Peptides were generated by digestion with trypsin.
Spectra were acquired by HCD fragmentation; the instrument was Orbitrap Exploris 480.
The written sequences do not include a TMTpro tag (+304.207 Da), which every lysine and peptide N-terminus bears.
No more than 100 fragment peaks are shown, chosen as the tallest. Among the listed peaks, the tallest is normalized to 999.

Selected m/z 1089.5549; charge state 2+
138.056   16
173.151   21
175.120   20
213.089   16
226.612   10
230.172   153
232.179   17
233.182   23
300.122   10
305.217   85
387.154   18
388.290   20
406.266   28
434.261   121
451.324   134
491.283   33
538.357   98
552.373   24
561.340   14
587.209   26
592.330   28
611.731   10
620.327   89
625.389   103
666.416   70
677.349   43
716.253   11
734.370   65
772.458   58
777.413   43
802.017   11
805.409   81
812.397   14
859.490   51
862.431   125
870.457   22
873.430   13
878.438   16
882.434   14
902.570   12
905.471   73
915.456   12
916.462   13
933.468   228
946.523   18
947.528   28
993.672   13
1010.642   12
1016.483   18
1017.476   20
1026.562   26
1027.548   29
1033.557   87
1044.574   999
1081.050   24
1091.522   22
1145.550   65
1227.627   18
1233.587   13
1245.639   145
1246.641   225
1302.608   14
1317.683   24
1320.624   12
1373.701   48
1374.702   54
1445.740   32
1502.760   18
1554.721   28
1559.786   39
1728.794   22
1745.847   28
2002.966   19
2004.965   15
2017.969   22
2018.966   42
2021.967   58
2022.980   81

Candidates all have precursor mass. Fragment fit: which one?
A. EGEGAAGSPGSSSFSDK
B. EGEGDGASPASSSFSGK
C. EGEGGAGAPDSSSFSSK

Option: C; peptide: EGEGGAGAPDSSSFSSK. Totals of matched b and y ions: 5 for A, 5 for B and 18 for C.

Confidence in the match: 99%
Fragment matches: y1 (451.324); y2 (538.357); y3 (625.389); y4 (772.458); y5 (859.490); y6 (946.523); y7 (1033.557); y9 (1245.639); y11 (1373.701); b1 (434.261); b2 (491.283); b3 (620.327); b4 (677.349); b5 (734.370); b6 (805.409); b7 (862.431); b8 (933.468); b10 (1145.550); y9-H2O (1227.627); b8-H2O (915.456); a1 (406.266); a3 (592.330); a6 (777.413); a8 (905.471); prec-NH3++ (1081.050); internal PDS (300.122); internal PDSS (387.154); intact tag (305.217); b8-H2O M+1 (916.462); y11 M+1 (1374.702)